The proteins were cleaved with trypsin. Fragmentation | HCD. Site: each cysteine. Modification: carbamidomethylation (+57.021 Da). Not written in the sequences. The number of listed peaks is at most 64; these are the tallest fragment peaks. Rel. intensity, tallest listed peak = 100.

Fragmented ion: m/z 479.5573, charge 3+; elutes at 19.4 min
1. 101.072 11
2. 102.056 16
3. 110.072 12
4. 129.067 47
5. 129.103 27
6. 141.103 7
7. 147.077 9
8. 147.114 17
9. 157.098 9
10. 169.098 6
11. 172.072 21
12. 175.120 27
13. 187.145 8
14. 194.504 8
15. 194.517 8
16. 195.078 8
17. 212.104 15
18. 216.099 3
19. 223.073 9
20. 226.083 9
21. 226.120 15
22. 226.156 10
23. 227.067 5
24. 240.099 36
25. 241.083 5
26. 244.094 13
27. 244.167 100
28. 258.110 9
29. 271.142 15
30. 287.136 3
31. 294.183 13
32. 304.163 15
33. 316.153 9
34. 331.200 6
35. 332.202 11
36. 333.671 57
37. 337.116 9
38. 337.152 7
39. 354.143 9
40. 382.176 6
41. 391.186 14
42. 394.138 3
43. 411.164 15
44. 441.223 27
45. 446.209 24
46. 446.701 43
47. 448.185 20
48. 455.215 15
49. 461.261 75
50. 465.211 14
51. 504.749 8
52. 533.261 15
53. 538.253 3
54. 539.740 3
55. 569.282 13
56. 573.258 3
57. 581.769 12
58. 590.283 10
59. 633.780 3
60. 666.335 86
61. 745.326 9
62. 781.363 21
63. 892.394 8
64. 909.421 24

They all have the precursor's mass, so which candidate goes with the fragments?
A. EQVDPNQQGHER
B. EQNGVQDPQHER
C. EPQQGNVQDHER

Select B (EQNGVQDPQHER). Count the b and y ions that match: 5 for A, 14 for B and 3 for C.

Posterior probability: 99%
Peaks accounted for: Imm-Q = 101.07, a1 = 102.06, Imm-H = 110.07, int(GV-CO) = 129.10, int(GV) = 157.10, int(NG) = 172.07, y1 = 175.12, int(QD-CO) = 216.10, int(PQ) = 226.12, b2-H2O = 240.10, b2-NH3 = 241.08, int(QD) = 244.09, b2 = 258.11, int(NGV) = 271.14, y2-NH3 = 287.14, y2 = 304.16, y5²⁺ = 333.67, b3-H2O = 354.14, y6-H2O²⁺ = 382.18, y6²⁺ = 391.19, b4-H2O = 411.16, y3 = 441.22, y7-H2O²⁺ = 446.21, y7-NH3²⁺ = 446.70, y7²⁺ = 455.22, y8²⁺ = 504.75, y9²⁺ = 533.26, y4 = 569.28, y10-NH3²⁺ = 581.77, y10²⁺ = 590.28, y5 = 666.34, y6 = 781.36, y7-NH3 = 892.39, y7 = 909.42